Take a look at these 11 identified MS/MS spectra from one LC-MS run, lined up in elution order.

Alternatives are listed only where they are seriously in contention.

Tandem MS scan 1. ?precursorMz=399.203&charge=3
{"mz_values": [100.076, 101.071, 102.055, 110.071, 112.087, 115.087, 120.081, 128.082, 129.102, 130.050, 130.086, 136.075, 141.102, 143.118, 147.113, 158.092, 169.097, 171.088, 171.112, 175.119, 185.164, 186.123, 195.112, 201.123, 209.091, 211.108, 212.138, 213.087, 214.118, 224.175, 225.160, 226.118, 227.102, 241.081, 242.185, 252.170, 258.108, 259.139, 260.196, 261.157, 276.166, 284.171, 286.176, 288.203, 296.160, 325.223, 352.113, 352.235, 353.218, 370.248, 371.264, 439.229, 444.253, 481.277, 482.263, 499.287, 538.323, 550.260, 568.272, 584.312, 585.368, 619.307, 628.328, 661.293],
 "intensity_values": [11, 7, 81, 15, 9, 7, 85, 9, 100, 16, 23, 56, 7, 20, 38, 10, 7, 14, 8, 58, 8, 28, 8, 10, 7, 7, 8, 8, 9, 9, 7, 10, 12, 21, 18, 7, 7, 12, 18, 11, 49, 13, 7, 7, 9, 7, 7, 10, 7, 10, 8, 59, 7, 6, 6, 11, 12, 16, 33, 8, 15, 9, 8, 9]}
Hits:
  KLQEEEYTR [0.99]
Theoretical neutral mass: 1194.5881 Da | Matched intensity: 42% | Residues the ladder does not order: K1-L2
Annotated peaks: 175.119 (y1), 276.166 (y2), 439.229 (y3), 568.272 (y4), 242.185 (b2), 370.248 (b3), 499.287 (b4), 628.328 (b5), 158.092 (y1-NH3), 259.139 (y2-NH3), 550.260 (y4-H2O), 224.175 (b2-H2O), 225.160 (b2-NH3), 352.235 (b3-H2O), 353.218 (b3-NH3), 481.277 (b4-H2O), 482.263 (b4-NH3), 101.071 (immonium Q), 102.055 (immonium E), 112.087 (immonium R-NH3), 136.075 (immonium Y)

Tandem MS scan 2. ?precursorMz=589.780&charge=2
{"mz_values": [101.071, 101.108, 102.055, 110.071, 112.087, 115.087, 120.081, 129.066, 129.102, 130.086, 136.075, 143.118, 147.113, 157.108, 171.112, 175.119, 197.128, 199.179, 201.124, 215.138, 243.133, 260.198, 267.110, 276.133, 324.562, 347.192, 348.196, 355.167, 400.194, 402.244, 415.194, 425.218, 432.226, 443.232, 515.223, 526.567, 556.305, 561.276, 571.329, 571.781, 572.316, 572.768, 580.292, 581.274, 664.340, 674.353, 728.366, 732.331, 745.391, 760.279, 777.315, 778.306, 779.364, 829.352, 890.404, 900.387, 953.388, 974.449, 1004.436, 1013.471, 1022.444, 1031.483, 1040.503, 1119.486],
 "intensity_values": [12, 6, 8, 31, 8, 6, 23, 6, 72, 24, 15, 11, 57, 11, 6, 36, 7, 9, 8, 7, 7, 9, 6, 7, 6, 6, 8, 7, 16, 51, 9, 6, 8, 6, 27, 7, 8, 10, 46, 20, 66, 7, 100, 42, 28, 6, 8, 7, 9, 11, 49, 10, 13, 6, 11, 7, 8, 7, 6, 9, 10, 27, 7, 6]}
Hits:
  RQDDFDLNR [0.99]
Theoretical neutral mass: 1177.5476 Da | Matched intensity: 32% | Source protein: RAP domain-containing protein (AXG93_2415s1150, A0A176VXB7) | Organism: Marchantia polymorpha | Residues the ladder does not order: Q2-D3, F5-D6
Annotated peaks: 175.119 (y1), 402.244 (y3), 664.340 (y5), 779.364 (y6), 1022.444 (y8), 400.194 (b3), 515.223 (b4), 777.315 (b6), 890.404 (b7), 1004.436 (b8), 157.108 (y1-H2O), 760.279 (b6-NH3), 581.274 (precursor-NH3 2+), 101.071 (immonium Q), 112.087 (immonium R-NH3), 120.081 (immonium F)

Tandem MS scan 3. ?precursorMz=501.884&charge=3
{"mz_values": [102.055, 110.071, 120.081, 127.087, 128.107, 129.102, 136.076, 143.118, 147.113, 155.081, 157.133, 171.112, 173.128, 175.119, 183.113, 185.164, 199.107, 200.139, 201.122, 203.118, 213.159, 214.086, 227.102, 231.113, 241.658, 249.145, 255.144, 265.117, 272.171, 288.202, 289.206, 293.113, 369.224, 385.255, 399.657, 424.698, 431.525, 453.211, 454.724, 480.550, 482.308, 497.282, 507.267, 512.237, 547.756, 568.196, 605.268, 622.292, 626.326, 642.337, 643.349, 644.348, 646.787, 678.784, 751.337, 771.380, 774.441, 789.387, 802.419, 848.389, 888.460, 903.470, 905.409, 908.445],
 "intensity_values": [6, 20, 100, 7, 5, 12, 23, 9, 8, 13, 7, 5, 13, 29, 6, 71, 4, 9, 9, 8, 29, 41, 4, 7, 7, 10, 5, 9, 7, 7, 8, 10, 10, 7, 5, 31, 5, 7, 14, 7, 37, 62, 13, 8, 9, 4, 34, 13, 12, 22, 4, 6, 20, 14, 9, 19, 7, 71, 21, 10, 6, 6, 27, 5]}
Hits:
  FM[Oxidation]DADHEC[Carbamidomethyl]PPIR [0.99]
Theoretical neutral mass: 1502.6282 Da | Matched intensity: 36% | Source protein: Protein-serine/threonine kinase (Mp_3g24810, A0AAF6B4G9) | Organism: Marchantia polymorpha | Residues the ladder does not order: none
Annotated peaks: 175.119 (y1), 288.202 (y2), 385.255 (y3), 482.308 (y4), 241.658 (y4 2+), 642.337 (y5), 771.380 (y6), 908.445 (y7), 454.724 (y7 2+), 512.237 (y8 2+), 547.756 (y9 2+), 605.268 (y10 2+), 678.784 (y11 2+), 646.787 (y11-CH4SO 2+), 231.113 (b2-CH4SO), 480.550 (precursor-CH4SO 3+), 102.055 (immonium E), 110.071 (immonium H), 120.081 (immonium F)

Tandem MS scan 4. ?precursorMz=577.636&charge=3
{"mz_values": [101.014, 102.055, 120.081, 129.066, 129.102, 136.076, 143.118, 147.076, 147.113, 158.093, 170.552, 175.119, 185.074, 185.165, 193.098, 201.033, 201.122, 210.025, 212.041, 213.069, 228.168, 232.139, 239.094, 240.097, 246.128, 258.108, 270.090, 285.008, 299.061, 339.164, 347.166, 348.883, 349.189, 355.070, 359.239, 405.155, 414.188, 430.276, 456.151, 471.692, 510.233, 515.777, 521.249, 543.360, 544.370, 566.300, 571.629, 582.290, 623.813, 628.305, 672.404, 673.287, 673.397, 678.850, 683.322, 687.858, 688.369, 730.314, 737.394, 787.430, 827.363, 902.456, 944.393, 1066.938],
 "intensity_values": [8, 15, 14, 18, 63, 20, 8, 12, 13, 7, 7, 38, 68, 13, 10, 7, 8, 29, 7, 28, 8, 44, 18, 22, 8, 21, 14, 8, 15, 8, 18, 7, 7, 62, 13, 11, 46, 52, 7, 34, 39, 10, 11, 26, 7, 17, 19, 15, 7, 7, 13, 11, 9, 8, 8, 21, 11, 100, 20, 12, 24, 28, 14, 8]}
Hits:
  EQVKDTKDDEIAALR [0.99]
Theoretical neutral mass: 1729.8846 Da | Matched intensity: 31% | Residues the ladder does not order: E1-Q2, A13-L14
Annotated peaks: 175.119 (y1), 359.239 (y3), 430.276 (y4), 543.360 (y5), 672.404 (y6), 787.430 (y7), 902.456 (y8), 515.777 (y9 2+), 566.300 (y10 2+), 623.813 (y11 2+), 687.858 (y12 2+), 737.394 (y13 2+), 258.108 (b2), 158.093 (y1-NH3), 678.850 (y12-H2O 2+), 240.097 (b2-H2O), 339.164 (b3-H2O), 582.290 (b5-H2O), 521.249 (b9-H2O 2+), 102.055 (a1), 571.629 (precursor-H2O 3+)

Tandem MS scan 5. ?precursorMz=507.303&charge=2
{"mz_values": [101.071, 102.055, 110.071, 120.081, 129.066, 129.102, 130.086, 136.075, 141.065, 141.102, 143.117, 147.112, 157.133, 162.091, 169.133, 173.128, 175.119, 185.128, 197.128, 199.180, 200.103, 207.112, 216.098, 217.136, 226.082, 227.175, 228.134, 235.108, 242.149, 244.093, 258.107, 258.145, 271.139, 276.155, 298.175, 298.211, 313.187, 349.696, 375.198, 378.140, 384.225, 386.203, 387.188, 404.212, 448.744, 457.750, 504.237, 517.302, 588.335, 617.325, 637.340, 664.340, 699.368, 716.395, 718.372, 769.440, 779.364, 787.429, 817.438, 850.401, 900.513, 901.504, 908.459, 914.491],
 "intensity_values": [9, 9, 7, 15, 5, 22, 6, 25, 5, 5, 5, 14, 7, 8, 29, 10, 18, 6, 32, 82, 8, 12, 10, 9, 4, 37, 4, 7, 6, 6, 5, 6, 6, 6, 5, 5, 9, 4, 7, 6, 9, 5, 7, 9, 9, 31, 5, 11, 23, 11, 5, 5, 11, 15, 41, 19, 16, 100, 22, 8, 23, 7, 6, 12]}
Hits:
  ILAQALQEK [0.99]
Theoretical neutral mass: 1012.5917 Da | Matched intensity: 52% | Source protein: Uncharacterized protein (AXG93_2752s1900, A0A176VTR3) | Organism: Marchantia polymorpha | Residues the ladder does not order: none
Annotated peaks: 147.112 (y1), 276.155 (y2), 404.212 (y3), 517.302 (y4), 588.335 (y5), 716.395 (y6), 787.429 (y7), 900.513 (y8), 227.175 (b2), 298.211 (b3), 129.102 (y1-H2O), 130.086 (y1-NH3), 258.145 (y2-H2O), 386.203 (y3-H2O), 387.188 (y3-NH3), 699.368 (y6-NH3), 349.696 (y6-H2O 2+), 199.180 (a2), 157.133 (int LA-CO), 185.128 (int LA), 200.103 (int AQ), 242.149 (int LQ), 258.107 (int QE), 271.139 (int AQA), 313.187 (int LAQ), 384.225 (int LAQA), 101.071 (immonium Q), 102.055 (immonium E)

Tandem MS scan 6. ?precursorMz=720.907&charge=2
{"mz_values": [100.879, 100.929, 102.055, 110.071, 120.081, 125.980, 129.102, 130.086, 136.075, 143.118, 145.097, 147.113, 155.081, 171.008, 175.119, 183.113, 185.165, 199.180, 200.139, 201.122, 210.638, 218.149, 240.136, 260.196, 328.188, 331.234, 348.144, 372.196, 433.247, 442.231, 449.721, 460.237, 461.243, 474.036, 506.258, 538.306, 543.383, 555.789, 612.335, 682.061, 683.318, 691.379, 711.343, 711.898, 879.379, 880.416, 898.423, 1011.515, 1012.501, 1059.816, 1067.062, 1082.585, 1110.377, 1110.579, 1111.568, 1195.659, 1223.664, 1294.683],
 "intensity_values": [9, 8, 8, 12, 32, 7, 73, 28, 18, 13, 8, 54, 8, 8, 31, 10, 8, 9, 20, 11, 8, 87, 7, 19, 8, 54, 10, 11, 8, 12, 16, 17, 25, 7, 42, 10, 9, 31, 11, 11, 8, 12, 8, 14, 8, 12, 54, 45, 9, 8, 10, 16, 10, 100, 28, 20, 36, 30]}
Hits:
  RPLGEETDLVIAK [0.90]
Theoretical neutral mass: 1439.7984 Da | Matched intensity: 61% | Source protein: Uncharacterized protein (AXG93_4193s1010, A0A176W510) | Organism: Marchantia polymorpha | Residues the ladder does not order: R1-D8
Annotated peaks: 147.113 (y1), 218.149 (y2), 331.234 (y3), 543.383 (y5), 898.423 (b8), 449.721 (b8 2+), 1011.515 (b9), 506.258 (b9 2+), 1110.579 (b10), 555.789 (b10 2+), 1223.664 (b11), 612.335 (b11 2+), 129.102 (y1-H2O), 130.086 (y1-NH3), 200.139 (y2-H2O), 201.122 (y2-NH3), 880.416 (b8-H2O), 1082.585 (a10), 711.898 (precursor-H2O 2+), 328.188 (int DLV), 102.055 (immonium E)

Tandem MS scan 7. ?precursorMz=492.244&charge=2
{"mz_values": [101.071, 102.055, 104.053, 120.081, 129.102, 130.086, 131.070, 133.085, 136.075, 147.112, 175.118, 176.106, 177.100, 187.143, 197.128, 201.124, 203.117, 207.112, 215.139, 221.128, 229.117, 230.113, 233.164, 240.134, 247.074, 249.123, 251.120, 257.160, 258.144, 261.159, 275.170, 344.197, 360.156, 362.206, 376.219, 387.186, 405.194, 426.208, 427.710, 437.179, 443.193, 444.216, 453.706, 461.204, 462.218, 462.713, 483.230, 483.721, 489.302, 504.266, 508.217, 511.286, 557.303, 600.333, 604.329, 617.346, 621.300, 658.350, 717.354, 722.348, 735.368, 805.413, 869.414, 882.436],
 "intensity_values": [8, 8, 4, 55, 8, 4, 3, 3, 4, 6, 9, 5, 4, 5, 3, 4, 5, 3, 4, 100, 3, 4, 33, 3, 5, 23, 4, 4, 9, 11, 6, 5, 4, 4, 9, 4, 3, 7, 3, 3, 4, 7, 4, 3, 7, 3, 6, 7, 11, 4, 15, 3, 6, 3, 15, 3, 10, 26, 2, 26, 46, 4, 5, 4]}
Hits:
  TFMDLTQK [0.90]
Theoretical neutral mass: 982.4794 Da | Matched intensity: 57% | Source protein: Uncharacterized protein (AXG93_903s1110, A0A176VZB9) | Organism: Marchantia polymorpha | Residues the ladder does not order: none
Annotated peaks: 147.112 (y1), 275.170 (y2), 376.219 (y3), 489.302 (y4), 604.329 (y5), 735.368 (y6), 882.436 (y7), 249.123 (b2), 129.102 (y1-H2O), 130.086 (y1-NH3), 257.160 (y2-H2O), 258.144 (y2-NH3), 717.354 (y6-H2O), 221.128 (a2), 187.143 (int LT-CO), 197.128 (int LT-H2O), 201.124 (int DL-CO), 215.139 (int LT), 229.117 (int DL), 230.113 (int TQ), 247.074 (int MD), 360.156 (int MDL), 461.204 (int MDLT), 101.071 (immonium Q), 104.053 (immonium M), 120.081 (immonium F)
Another precursor seems to contribute: KLDATAEELVEEK, 3+, precursor 492.26. Ions: 405.194 (y3), 504.266 (y4), 600.333 (b6), 617.346 (y5)

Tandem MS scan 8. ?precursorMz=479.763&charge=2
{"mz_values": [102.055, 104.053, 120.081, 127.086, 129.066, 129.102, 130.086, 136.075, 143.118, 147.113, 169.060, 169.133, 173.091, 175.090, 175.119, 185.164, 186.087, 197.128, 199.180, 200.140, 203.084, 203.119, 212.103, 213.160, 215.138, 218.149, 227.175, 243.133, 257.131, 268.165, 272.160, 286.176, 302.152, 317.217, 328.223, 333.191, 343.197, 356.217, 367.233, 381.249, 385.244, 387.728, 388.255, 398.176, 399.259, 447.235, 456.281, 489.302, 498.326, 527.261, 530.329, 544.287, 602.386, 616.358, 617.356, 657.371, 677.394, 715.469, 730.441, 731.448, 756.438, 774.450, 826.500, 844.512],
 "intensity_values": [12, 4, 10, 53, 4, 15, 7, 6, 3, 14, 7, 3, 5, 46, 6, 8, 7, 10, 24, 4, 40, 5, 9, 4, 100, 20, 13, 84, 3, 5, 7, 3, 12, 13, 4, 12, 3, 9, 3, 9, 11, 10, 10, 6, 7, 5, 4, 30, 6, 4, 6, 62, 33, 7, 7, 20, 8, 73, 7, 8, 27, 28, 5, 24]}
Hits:
  AMVLPNWK [0.99]
Theoretical neutral mass: 957.5106 Da | Matched intensity: 26% | Source protein: Gamma-interferon-inducible lysosomal thiol reductase (AXG93_4139s1100, A0A176VQE1) | Organism: Marchantia polymorpha | Residues the ladder does not order: A1-M2
Annotated peaks: 147.113 (y1), 333.191 (y2), 447.235 (y3), 544.287 (y4), 657.371 (y5), 756.438 (y6), 203.084 (b2), 302.152 (b3), 129.102 (y1-H2O), 130.086 (y1-NH3), 527.261 (y4-NH3), 175.090 (a2), 104.053 (immonium M)
Another precursor seems to contribute: LELLTAVAK, 2+, precursor 479.30. Ions: 218.149 (y2), 243.133 (b2), 317.217 (y3), 356.217 (b3), 388.255 (y4), 489.302 (y5), 602.386 (y6), 715.469 (y7), 844.512 (y8)

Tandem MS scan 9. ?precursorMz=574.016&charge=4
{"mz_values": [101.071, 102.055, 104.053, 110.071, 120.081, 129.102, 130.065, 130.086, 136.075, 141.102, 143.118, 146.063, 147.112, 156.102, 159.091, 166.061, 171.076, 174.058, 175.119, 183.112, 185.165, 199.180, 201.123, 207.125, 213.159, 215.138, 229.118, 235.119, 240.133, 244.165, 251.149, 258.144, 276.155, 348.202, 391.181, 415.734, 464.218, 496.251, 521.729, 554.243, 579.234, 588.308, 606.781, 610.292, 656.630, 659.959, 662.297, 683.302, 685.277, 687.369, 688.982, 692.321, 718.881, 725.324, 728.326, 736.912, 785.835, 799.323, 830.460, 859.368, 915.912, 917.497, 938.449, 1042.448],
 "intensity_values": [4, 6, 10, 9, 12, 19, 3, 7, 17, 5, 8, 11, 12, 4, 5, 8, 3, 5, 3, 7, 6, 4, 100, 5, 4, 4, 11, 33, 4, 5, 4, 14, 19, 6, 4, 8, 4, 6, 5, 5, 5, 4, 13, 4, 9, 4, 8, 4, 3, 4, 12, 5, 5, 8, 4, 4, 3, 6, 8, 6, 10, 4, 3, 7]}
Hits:
  DLPHLFDDQGIDKNMYDEK [0.99]
Theoretical neutral mass: 2292.0369 Da | Matched intensity: 72% | Source protein: SOUL heme-binding protein (AXG93_411s1090, A0A176VGZ4) | Organism: Marchantia polymorpha | Residues the ladder does not order: D1-L2, D8-Q9, G10-I11
Annotated peaks: 147.112 (y1), 276.155 (y2), 391.181 (y3), 554.243 (y4), 685.277 (y5), 799.323 (y6), 464.218 (y7 2+), 1042.448 (y8), 521.729 (y8 2+), 606.781 (y10 2+), 728.326 (y12 2+), 785.835 (y13 2+), 859.368 (y14 2+), 915.912 (y15 2+), 656.630 (y16 3+), 688.982 (y17 3+), 229.118 (b2), 129.102 (y1-H2O), 130.086 (y1-NH3), 258.144 (y2-H2O), 662.297 (y11-NH3 2+), 201.123 (a2), 207.125 (int PH-CO), 235.119 (int PH), 251.149 (int HL), 348.202 (int LPH), 725.324 (int PHLFDD), 101.071 (immonium Q), 102.055 (immonium E), 104.053 (immonium M), 110.071 (immonium H), 120.081 (immonium F), 136.075 (immonium Y)

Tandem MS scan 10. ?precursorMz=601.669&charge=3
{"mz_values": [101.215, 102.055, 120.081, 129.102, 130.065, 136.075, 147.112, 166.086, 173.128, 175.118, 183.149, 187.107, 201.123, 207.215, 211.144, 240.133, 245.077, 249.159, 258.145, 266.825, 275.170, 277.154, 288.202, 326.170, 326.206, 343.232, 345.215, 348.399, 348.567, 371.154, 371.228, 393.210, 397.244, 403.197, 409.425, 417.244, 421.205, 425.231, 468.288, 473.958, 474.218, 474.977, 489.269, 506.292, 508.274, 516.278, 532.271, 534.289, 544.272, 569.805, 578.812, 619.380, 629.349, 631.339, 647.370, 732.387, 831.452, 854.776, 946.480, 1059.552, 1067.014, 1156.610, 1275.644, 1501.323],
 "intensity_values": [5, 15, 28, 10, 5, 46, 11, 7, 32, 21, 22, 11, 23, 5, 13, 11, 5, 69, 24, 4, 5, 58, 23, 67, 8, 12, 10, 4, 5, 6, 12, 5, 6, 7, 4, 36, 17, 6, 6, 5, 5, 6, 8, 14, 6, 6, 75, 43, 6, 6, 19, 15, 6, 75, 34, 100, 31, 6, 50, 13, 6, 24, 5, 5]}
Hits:
  IYISGLPLDVTVDELR [0.99]
Theoretical neutral mass: 1801.9826 Da | Matched intensity: 80% | Residues the ladder does not order: I1-Y2, I3-G5, P7-L8
Annotated peaks: 175.118 (y1), 288.202 (y2), 417.244 (y3), 532.271 (y4), 631.339 (y5), 732.387 (y6), 831.452 (y7), 946.480 (y8), 1156.610 (y10), 578.812 (y10 2+), 277.154 (b2), 534.289 (b5), 647.370 (b6), 569.805 (y10-H2O 2+), 516.278 (b5-H2O), 249.159 (a2), 506.292 (a5), 619.380 (a6), 173.128 (int IS-CO), 183.149 (int LP-CO), 201.123 (int IS), 211.144 (int LP), 240.133 (int ISG-H2O), 245.077 (int DE), 258.145 (int ISG), 326.170 (int PLD), 371.228 (int ISGL), 421.205 (int YISG), 102.055 (immonium E), 136.075 (immonium Y)

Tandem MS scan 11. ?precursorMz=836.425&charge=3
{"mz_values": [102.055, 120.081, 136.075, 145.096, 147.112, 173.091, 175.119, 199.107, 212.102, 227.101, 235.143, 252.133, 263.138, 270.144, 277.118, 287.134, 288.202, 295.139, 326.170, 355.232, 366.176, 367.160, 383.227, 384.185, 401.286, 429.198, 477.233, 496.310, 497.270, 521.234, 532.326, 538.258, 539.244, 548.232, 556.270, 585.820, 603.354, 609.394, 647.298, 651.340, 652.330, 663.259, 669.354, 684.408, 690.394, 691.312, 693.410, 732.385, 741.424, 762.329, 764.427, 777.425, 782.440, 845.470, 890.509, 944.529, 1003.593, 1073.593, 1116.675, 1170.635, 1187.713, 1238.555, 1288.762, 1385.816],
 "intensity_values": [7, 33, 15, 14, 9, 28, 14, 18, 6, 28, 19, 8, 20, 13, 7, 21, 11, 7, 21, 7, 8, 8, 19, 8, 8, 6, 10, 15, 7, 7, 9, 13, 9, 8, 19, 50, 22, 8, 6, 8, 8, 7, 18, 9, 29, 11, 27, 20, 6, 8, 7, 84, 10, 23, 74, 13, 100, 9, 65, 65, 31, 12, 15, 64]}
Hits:
  YVVDVDPSSFEVPEVLESLQGAK [0.90]
Theoretical neutral mass: 2506.2479 Da | Matched intensity: 26% | Residues the ladder does not order: Y1-V2, V3-D4, V5-E11, P13-V15, E17-A22
Annotated peaks: 147.112 (y1), 732.385 (y7), 845.470 (y8), 1170.635 (y11), 585.820 (y11 2+), 263.138 (b2), 477.233 (b4), 1238.555 (b11), 235.143 (a2), 326.170 (int EVP), 429.198 (int VDVD), 548.232 (int PSSFE), 647.298 (int PSSFEV), 102.055 (immonium E), 120.081 (immonium F), 136.075 (immonium Y)
Another precursor seems to contribute: TANPTAILLSSAMLLR, 2+, precursor 836.48. Ions: 173.091 (b2), 175.119 (y1), 287.134 (b3), 288.202 (y2), 384.185 (b4), 401.286 (y3), 532.326 (y4), 556.270 (b6), 669.354 (b7), 690.394 (y6), 777.425 (y7), 782.440 (b8), 890.509 (y8), 1003.593 (y9), 1116.675 (y10), 1187.713 (y11), 1288.762 (y12), 1385.816 (y13)

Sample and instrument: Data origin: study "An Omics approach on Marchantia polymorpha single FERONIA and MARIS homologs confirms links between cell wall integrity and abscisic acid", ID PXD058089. The sample was obtained from Marchantia polymorpha. Sample conditions: run type: fraction series; material: thallus with rhizoids; pooled conditions: Tak-1, Tak-2, Mpfer-1, Mpmri-1; extract: strong cation exchange fractionation; fraction: SCX fraction 7. Protease: trypsin. Mass spectrometer Q Exactive Plus, fragmentation HCD.